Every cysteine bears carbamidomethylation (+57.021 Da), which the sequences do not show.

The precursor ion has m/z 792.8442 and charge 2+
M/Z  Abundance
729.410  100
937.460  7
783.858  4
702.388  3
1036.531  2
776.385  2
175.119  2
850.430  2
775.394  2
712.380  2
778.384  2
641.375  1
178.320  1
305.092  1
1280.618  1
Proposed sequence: SGCDEVSSTSEIGTR
Match confidence: highly likely
PTMs: only the fixed ones
Bond coverage: 5 of 14
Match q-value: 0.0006
Species: Homo sapiens
Residues the ladder does not order: S1-C3, D4-E5, S8-T14
What each peak is:
| m/z | ion |
|---|---|
| 175.119 | y1 |
| 305.092 | b3 |
| 850.430 | y8 |
| 937.460 | y9 |
| 1036.531 | y10 |

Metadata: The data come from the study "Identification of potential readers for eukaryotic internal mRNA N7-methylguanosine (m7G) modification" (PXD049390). The sample comes from Homo sapiens. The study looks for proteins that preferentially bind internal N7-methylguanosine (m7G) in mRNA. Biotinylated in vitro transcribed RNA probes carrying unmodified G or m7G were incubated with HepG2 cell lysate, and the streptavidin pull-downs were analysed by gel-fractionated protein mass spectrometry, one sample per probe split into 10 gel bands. Conditions of this sample: strain: HepG2; material: cell lysate; extract: biotinylated RNA probe streptavidin pull-down; fraction: gel band 02. Enzyme used for proteolysis: trypsin. MS/MS acquired on Orbitrap Fusion Lumos.